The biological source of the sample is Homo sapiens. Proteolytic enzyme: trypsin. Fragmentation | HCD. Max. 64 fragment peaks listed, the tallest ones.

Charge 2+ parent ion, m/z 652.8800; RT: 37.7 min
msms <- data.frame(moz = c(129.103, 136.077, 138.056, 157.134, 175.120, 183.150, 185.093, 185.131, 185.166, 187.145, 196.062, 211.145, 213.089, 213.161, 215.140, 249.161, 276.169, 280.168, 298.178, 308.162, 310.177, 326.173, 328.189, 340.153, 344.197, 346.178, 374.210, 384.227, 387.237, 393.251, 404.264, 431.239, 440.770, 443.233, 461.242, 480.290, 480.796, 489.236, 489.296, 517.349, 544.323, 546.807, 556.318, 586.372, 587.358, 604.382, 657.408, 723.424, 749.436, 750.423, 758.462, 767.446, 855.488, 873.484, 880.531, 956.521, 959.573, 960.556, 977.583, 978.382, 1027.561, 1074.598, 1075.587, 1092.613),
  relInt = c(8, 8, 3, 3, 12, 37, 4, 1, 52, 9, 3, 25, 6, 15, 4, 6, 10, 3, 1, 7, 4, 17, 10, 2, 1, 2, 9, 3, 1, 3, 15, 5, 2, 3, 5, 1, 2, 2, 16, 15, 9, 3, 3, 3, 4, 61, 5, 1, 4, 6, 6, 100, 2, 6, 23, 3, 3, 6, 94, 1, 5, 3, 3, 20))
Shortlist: {"LVDPLYSIKEK": "probable, 90%"}
PTMs: none | Calculated monoisotopic mass: 1303.7388 Da | Backbone bonds with an ion: 7 of 10 | Species: Homo sapiens | Residues the ladder does not order: L1-V2, K9-K11
Matched peaks:
y3	404.26
y4	517.35
y5	604.38
y6	767.45
y6 2+	384.23
y7	880.53
y7 2+	440.77
y8	977.58
y8 2+	489.30
y9	1092.61
y9 2+	546.81
b2	213.16
b3	328.19
y1-H2O	129.10
y3-NH3	387.24
y5-H2O	586.37
y5-NH3	587.36
y6-H2O	749.44
y6-NH3	750.42
y8-H2O	959.57
y8-NH3	960.56
y8-H2O 2+	480.29
y9-H2O	1074.60
y9-NH3	1075.59
b3-H2O	310.18
a2	185.17
imm(Y)	136.08